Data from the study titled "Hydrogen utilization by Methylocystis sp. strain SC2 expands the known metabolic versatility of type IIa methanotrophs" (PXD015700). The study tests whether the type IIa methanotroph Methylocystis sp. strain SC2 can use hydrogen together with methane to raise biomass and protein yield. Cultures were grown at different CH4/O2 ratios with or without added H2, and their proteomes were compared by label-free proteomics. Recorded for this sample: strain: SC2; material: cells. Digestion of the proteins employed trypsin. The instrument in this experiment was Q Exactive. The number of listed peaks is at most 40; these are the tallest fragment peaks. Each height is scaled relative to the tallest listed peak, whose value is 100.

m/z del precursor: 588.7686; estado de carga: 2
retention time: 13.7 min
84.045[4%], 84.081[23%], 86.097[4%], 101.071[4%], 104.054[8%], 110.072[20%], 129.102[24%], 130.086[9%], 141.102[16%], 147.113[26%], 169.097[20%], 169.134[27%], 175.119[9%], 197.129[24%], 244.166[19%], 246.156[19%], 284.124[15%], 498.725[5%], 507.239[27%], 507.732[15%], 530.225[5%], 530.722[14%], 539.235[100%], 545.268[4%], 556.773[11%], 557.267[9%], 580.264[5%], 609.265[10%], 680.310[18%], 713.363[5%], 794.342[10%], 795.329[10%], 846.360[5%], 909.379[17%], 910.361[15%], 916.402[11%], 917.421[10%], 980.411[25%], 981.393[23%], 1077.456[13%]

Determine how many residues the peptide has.
11 residues in total.

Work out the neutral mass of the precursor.
(m/z − 1.00728) × 2 = 1175.523 Da.

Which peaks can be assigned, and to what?
- 175.12: y1 +R
- 246.16: y2 +A
- 609.27: y5 +M[+15.9949]SE
- 680.31: y6 +A
- 794.34: y7 +N
- 909.38: y8 +D
- 980.41: y9 +A
- 1077.46: y10 +P
- 539.24: y10^2
- 197.13: b2 +VP
- 545.27: y5-64
- 507.24: y10-64^2
- 530.23: y10-18^2
- 530.72: y10-17^2
- 169.13: a2
- 556.77: parent-64^2
- 141.10: internal-PA-28
- 169.10: internal-PA
- 284.12: internal-PAD
- 84.05: immonium E-18
- 104.05: immonium M

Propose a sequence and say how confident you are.
VPADNAM[+15.9949]SEAR (almost certain, 99%)

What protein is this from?
Di-heme enzyme (EHO51_13200, A0A3G8M6H7, Methylocystis rosea), residues 43 to 53 (shared; other genes: 1).